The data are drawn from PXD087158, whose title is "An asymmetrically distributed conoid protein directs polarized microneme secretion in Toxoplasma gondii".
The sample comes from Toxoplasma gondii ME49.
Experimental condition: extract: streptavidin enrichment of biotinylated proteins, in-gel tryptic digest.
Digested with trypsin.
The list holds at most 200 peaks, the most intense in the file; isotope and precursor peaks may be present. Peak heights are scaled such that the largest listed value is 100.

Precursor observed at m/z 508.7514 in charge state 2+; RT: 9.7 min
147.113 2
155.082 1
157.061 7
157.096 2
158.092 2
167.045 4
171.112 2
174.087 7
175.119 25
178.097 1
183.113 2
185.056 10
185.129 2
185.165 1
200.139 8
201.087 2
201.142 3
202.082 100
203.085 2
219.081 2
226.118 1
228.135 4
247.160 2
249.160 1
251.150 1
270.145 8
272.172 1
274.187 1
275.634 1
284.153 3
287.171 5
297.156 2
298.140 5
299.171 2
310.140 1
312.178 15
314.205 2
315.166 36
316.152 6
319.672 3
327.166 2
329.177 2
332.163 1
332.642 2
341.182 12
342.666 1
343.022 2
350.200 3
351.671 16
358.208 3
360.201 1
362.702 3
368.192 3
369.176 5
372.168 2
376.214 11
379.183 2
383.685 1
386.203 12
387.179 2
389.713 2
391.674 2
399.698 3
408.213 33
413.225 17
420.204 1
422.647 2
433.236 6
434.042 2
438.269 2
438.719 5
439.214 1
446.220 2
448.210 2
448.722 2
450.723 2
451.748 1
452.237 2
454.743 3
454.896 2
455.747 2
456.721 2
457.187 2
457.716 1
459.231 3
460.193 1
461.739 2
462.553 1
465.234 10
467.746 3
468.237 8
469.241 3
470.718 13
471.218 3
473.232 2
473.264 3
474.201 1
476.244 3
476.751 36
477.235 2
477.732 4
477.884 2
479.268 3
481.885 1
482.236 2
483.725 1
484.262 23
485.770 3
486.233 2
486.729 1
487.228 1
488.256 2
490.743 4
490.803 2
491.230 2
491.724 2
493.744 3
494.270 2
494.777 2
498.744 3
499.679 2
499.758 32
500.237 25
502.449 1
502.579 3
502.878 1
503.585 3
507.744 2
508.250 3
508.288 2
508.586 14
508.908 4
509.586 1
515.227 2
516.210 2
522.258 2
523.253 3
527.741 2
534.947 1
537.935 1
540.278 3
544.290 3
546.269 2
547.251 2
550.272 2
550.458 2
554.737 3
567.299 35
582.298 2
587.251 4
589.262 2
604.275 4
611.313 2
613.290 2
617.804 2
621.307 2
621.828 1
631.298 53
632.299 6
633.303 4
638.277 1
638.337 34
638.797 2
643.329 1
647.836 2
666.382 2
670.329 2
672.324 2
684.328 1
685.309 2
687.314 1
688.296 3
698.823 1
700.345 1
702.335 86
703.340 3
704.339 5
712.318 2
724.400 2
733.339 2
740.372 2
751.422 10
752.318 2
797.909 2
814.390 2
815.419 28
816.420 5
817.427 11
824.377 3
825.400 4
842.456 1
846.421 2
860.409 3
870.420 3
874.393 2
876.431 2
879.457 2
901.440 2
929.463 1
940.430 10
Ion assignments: [(175.119, "y1 +R"), (312.178, "y2 +H"), (413.225, "y3 +T"), (484.262, "y4 +A"), (631.298, "y5 +M(ox)"), (316.152, "y5++"), (702.335, "y6 +A"), (351.671, "y6++"), (815.419, "y7 +L"), (408.213, "y7++"), (929.463, "y8 +N"), (465.234, "y8++"), (202.082, "b2 +SN"), (315.166, "b3 +L"), (386.203, "b4 +A"), (604.275, "b6 +M(ox)A"), (158.092, "y1-NH3"), (567.299, "y5-CH4SO"), (613.290, "y5-H2O"), (284.153, "y5-CH4SO++"), (638.337, "y6-CH4SO"), (684.328, "y6-H2O"), (685.309, "y6-NH3"), (319.672, "y6-CH4SO++"), (342.666, "y6-H2O++"), (751.422, "y7-CH4SO"), (376.214, "y7-CH4SO++"), (399.698, "y7-NH3++"), (433.236, "y8-CH4SO++"), (456.721, "y8-NH3++"), (185.056, "b2-NH3"), (297.156, "b3-H2O"), (298.140, "b3-NH3"), (368.192, "b4-H2O"), (369.176, "b4-NH3"), (469.241, "b5-CH4SO"), (515.227, "b5-H2O"), (516.210, "b5-NH3"), (540.278, "b6-CH4SO"), (587.251, "b6-NH3"), (687.314, "b7-H2O"), (688.296, "b7-NH3"), (824.377, "b8-H2O"), (174.087, "a2"), (287.171, "a3"), (358.208, "a4"), (476.751, "p-CH4SO++"), (500.237, "p-NH3++"), (185.129, "internal-LA"), (200.139, "internal-NL-CO"), (219.081, "internal-AM(ox)"), (228.135, "internal-NL"), (299.171, "internal-NLA"), (332.163, "internal-LAM(ox)"), (457.187, "internal-M(ox)ATH"), (203.085, "b2 M+1"), (632.299, "y5 M+1"), (633.303, "y5 M+2"), (703.340, "y6 M+1"), (816.420, "y7 M+1")]
Likeliest peptide: SNLAM(ox)ATHR
Reliability: 0.99
Share of listed intensity explained: 66% | Cleavages seen: 8 of 8 | Neutral mass: 1015.488 Da | Residues the ladder does not order: none